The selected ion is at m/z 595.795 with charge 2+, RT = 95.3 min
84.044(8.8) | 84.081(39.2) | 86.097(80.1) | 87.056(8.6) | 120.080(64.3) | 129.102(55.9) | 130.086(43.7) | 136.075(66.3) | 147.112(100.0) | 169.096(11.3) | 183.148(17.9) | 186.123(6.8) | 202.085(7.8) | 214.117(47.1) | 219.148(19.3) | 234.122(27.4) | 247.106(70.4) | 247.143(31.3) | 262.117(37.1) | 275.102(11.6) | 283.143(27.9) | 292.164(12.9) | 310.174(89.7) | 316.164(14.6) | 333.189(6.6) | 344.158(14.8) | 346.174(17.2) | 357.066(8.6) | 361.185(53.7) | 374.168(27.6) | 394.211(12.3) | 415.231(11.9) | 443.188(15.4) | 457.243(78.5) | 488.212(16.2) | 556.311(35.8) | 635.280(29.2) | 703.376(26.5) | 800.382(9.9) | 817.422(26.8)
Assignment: [Gln->pyro-Glu]-QYVNFVFYK
Conf.: very high
Modifications: cyclisation to pyroglutamate on the N-terminus
Cleavages seen: 7 of 8
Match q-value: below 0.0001
Annotated peaks: 84.044 is a1, 84.081 is imm(K-NH3), 87.056 is imm(N), 120.080 is imm(F), 129.102 is y1-H2O, 130.086 is y1-NH3, 136.075 is imm(Y), 147.112 is y1, 186.123 is internal VN-CO, 214.117 is internal VN, 219.148 is internal FV-CO, 234.122 is internal NF-CO, 247.106 is a2, 247.143 is internal FV, 262.117 is internal NF, 275.102 is b2, 292.164 is y2-H2O, 310.174 is y2, 346.174 is a3, 361.185 is internal VNF, 374.168 is b3, 394.211 is internal FVF, 457.243 is y3, 488.212 is b4, 556.311 is y4, 635.280 is b5, 703.376 is y5, 817.422 is y6

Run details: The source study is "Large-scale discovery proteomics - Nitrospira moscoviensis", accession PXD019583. The sample derives from Nitrospira moscoviensis. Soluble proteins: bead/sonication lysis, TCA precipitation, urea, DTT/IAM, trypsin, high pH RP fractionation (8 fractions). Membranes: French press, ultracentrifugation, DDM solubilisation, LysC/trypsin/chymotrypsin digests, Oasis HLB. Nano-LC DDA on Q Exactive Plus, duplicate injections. Experimental condition: run type: fraction series; strain: M-1; genome: NZ_CP011801.1; material: cells; medium: NOB mineral salts medium with nitrite; setting: membrane bioreactor, steady state; extract: soluble protein fraction, high pH reversed-phase fractionated; fraction: high pH fraction 6. For digestion, trypsin was used.